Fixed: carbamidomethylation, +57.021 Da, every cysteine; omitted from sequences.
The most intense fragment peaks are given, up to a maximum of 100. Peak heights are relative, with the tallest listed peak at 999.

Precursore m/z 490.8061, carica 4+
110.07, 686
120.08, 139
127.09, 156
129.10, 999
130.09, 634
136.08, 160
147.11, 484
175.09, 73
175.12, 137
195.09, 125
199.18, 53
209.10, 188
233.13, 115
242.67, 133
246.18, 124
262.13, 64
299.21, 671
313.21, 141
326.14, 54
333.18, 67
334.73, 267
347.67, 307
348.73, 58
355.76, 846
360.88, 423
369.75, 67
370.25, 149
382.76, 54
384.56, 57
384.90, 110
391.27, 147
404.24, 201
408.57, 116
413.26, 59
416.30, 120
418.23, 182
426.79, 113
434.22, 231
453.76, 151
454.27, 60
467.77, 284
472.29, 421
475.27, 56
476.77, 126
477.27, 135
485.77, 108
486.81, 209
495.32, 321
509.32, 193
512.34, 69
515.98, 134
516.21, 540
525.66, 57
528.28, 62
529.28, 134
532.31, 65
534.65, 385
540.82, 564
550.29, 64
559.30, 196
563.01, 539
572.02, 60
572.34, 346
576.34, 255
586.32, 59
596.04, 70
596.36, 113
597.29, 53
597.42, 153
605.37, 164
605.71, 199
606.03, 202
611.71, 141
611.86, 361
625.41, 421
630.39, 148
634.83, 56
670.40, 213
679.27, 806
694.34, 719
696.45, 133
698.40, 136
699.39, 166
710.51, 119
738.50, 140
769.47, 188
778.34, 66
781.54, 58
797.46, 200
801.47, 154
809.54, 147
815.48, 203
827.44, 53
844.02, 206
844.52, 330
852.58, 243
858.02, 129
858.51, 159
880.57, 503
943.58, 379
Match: AGKRVLIAAHGNSLRGIVK [near certain, 99%]
Modifications: none | Share of listed intensity explained: 46% | Protein: Phosphoglycerate mutase 2 (PGAM2, P15259) | Location: 177-195 | Organism: Homo sapiens | Residues whose order the peaks leave open: G2-R4, G11-G16
Assignments: 147.11 -> y1, 246.18 -> y2, 943.58 -> y9, 472.29 -> y9 2+, 540.82 -> y10 2+, 360.88 -> y10 3+, 576.34 -> y11 2+, 384.56 -> y11 3+, 611.86 -> y12 2+, 630.39 -> y18 3+, 413.26 -> b4, 512.34 -> b5, 625.41 -> b6, 313.21 -> b6 2+, 738.50 -> b7, 369.75 -> b7 2+, 809.54 -> b8, 880.57 -> b9, 509.32 -> b10 2+, 801.47 -> b16 2+, 534.65 -> b16 3+, 858.02 -> b17 2+, 572.34 -> b17 3+, 605.37 -> b18 3+, 129.10 -> y1-H2O, 130.09 -> y1-NH3, 532.31 -> y10-NH3 2+, 844.02 -> y16-NH3 2+, 597.42 -> a6, 710.51 -> a7, 781.54 -> a8, 852.58 -> a9, 110.07 -> H immonium, 605.71 -> b18 3+ iso1, 844.52 -> y16-NH3 2+ iso1, 858.51 -> b17 2+ iso1

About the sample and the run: Sampled organism(s): Homo sapiens. Proteins were subjected to digestion with trypsin. Fragmentation technique: HCD.